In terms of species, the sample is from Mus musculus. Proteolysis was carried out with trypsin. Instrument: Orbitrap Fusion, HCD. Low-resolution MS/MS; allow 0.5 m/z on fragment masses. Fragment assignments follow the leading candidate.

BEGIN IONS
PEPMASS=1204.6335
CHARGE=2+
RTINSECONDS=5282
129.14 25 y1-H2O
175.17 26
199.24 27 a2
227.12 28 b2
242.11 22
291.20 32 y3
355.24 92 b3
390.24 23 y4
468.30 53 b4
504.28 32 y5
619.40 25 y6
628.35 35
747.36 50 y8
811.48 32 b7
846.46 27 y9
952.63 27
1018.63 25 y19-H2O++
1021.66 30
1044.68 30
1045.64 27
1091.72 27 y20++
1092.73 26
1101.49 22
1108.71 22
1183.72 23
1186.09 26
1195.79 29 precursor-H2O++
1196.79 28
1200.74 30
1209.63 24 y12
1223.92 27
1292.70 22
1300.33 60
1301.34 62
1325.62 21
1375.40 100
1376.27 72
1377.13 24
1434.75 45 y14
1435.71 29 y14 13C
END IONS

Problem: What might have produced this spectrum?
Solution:
1. IIQLLDDYPKCFIVGADNVGSK - confident

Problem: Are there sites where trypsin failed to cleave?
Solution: Yes, 1; the enzyme did not cut after K10.

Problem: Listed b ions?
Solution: b2, b3, b4 and b7.

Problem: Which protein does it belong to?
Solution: Large ribosomal subunit protein uL10 (Rplp0, P14869), residues 17 to 38.

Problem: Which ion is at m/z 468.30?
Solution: m/z 468.30 is assigned as b4, that is, the first 4 residues (IIQL), charge 1+.